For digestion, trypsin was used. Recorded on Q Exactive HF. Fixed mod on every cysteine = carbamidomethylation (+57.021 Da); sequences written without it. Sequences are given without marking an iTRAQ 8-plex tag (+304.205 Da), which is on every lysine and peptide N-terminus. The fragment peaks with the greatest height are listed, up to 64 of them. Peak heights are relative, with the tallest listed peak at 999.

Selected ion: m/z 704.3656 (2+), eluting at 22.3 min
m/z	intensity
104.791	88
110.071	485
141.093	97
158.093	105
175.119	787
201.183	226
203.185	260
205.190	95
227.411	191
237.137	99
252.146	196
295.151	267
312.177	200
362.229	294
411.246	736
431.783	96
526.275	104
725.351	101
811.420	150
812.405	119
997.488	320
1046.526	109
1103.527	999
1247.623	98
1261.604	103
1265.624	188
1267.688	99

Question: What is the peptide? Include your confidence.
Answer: GSFSQADVHR [high]

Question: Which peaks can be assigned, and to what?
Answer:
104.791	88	unknown
110.071	485	H immonium
141.093	97	unknown
158.093	105	y1-NH3
175.119	787	y1
201.183	226	unknown
203.185	260	unknown
205.190	95	unknown
227.411	191	unknown
237.137	99	int. VH
252.146	196	unknown
295.151	267	y2-NH3
312.177	200	y2
362.229	294	b1
411.246	736	y3
431.783	96	unknown
526.275	104	y4
725.351	101	unknown
811.420	150	b5
812.405	119	y7
997.488	320	b7
1046.526	109	unknown
1103.527	999	unknown
1247.623	98	unknown
1261.604	103	unknown
1265.624	188	unknown
1267.688	99	unknown

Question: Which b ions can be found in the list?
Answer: b1, b5 and b7.

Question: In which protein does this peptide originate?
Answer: RELA proto-onco, NF-kB subunit (RELA, A0A452EP88), residues 263 to 272; it is shared, with other genes numbering 2.